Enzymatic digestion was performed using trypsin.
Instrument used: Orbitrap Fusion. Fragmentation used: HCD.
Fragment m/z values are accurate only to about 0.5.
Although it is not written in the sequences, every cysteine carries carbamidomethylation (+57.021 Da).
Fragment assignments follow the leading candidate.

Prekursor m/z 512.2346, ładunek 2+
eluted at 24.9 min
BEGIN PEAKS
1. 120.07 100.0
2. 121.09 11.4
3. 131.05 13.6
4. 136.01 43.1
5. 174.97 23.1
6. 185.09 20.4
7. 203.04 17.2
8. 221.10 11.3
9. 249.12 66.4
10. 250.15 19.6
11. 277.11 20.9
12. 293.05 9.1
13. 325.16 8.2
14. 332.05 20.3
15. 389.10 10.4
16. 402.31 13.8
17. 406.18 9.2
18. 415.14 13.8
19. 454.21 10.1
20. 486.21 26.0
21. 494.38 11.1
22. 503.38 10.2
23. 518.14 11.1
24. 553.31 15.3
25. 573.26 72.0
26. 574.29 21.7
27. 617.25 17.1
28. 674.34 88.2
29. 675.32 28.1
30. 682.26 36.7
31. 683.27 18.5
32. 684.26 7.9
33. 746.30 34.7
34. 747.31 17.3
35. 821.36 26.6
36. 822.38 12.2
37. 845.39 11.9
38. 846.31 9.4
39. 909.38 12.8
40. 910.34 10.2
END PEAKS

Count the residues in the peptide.
A total of 9 residues.

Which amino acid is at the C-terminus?
Arginine (R)

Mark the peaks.
185.09  y1
415.14  y3
486.21  y4
573.26  y5
674.34  y6
821.36  y7
203.04  b2
332.05  b3-H2O
174.97  a2
503.38  precursor-H2O++
120.07  imm F
574.29  y5 iso1
675.32  y6 iso1
822.38  y7 iso1

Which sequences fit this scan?
DSFTSATER[Label:13C(6)15N(4)] (0.99)

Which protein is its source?
Proteasome subunit beta type-6 (PRE7, P23724), residues 205 to 213.

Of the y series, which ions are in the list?
y1, y3, y4, y5, y6 and y7.

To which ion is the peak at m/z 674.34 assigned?
The peak at m/z 674.34 is assigned to y6, which represents the last 6 residues (TSATER), charge 1+.